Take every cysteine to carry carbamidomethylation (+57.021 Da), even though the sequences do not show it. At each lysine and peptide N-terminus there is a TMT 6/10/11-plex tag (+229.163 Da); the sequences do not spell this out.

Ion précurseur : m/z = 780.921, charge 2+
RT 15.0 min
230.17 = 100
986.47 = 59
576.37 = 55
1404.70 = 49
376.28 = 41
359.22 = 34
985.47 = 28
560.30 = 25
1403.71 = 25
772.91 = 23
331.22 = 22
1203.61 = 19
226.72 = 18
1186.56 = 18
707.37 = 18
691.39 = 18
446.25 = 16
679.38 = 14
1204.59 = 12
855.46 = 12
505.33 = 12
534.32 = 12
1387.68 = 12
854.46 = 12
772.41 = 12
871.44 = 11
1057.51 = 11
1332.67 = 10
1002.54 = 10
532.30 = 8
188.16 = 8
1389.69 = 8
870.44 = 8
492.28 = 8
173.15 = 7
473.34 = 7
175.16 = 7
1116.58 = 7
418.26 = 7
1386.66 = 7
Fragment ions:
| m/z | ion |
|---|---|
| 230.17 | whole tag |
| 576.37 | y3 |
| 376.28 | y1 |
| 359.22 | b1 |
| 985.47 | b6 |
| 560.30 | b3 |
| 331.22 | a1 |
| 707.37 | b4 |
| 691.39 | y4 |
| 446.25 | b2 |
| 679.38 | a4 |
| 855.46 | y5 13C |
| 505.33 | y2 |
| 854.46 | y5 |
| 772.41 | prec-NH3++ |
| 532.30 | a3 |
| 870.44 | b5 |
| 418.26 | a2 |
Best candidate: ESNFYDAEK
Certainty: firm, 99%
Alternative assignments: nothing close
PTMs: only the fixed ones
Elemental formula: C64[13C]8H107N13[15N]2O23
Calculated monoisotopic mass: 1559.7873 Da
Cleavages seen: 8 of 8
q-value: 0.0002
Neutral mass: 1559.827 Da
Order not shown by the fragments: none

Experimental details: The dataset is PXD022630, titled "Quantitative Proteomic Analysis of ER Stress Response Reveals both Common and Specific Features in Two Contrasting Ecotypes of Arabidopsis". Sample source (organism): Arabidopsis thaliana. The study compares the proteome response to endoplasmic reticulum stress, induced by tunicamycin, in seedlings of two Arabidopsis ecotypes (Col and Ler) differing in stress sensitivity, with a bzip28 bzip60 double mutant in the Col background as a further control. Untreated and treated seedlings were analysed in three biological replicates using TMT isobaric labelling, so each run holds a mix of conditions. Sample conditions: material: whole seedlings. Proteins were cut into peptides with trypsin. The measurements used Q Exactive as the mass spectrometer and HCD for fragmentation.